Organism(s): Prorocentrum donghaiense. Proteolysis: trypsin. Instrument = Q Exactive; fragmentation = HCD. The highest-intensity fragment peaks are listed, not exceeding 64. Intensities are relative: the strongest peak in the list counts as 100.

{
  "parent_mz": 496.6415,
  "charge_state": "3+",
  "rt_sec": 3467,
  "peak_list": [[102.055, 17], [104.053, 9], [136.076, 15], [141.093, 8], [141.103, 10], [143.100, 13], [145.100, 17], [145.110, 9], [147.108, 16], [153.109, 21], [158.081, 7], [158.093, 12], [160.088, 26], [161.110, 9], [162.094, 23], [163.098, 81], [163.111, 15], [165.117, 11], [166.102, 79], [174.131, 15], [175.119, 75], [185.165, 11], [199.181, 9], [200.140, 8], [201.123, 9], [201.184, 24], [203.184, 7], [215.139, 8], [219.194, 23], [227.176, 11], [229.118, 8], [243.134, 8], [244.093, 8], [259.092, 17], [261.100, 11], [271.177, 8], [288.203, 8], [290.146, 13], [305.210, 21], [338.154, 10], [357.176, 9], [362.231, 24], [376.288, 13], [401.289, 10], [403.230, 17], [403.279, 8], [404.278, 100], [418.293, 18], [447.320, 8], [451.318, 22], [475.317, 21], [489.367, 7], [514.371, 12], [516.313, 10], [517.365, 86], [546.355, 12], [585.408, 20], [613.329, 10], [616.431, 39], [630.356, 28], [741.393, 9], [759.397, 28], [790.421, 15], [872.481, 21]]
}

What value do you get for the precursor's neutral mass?
1486.903 Da, calculated as (m/z − 1.00728) × 3.

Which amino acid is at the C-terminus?
Arginine, written R.

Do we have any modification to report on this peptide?
Yes, specifically an iTRAQ 8-plex tag on the N-terminus.

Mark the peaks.
b1 = 404.278, b2 = 517.365, y1 = 175.119, b3 = 616.431, y6 = 759.397, y5 = 630.356, intact tag = 305.210, y7 = 872.481, imm. E = 102.055, y3 = 403.230, y2 = 290.146, a1 = 376.288, y1-NH3 = 158.093, y5-NH3 = 613.329, y4 = 516.313, internal IEN = 357.176, y6-H2O = 741.393, a2 = 489.367

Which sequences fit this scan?
[iTRAQ8plex]-VLVIENLIDR 99%